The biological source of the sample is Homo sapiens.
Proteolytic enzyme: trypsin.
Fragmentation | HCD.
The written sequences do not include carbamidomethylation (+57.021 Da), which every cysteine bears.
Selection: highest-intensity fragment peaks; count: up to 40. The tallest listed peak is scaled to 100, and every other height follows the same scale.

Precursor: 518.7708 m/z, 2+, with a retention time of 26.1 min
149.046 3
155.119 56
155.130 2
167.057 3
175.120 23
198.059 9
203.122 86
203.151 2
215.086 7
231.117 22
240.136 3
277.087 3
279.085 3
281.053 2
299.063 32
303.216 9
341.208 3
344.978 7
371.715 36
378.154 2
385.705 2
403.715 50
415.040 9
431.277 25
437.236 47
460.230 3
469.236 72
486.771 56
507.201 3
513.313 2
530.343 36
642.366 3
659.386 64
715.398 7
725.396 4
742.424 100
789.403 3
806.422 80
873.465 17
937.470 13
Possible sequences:
1. VMM(+15.99)EVQKR	99%
Mods: oxidation on M3; Chemical formula: C42H77N13O13S2; Mass error: +6.3 ppm; Bond coverage: 7 of 7; Organism: Homo sapiens; Measured neutral mass: 1035.527 Da; Residues whose order the peaks leave open: none
Matched peaks: 175.120 y1 | 203.122 a2 | 231.117 b2 | 277.087 int. M(+15.99)E | 279.085 int. MM(+15.99) | 303.216 y2 | 371.715 y6-CH4SO++ | 378.154 b3 | 403.715 y6++ | 431.277 y3 | 437.236 y7-CH4SO++ | 460.230 y7-H2O++ | 469.236 y7++ | 486.771 precursor-CH4SO++ | 507.201 b4 | 513.313 y4-NH3 | 530.343 y4 | 642.366 y5-NH3 | 659.386 y5 | 742.424 y6-CH4SO | 789.403 y6-NH3 | 806.422 y6 | 873.465 y7-CH4SO | 937.470 y7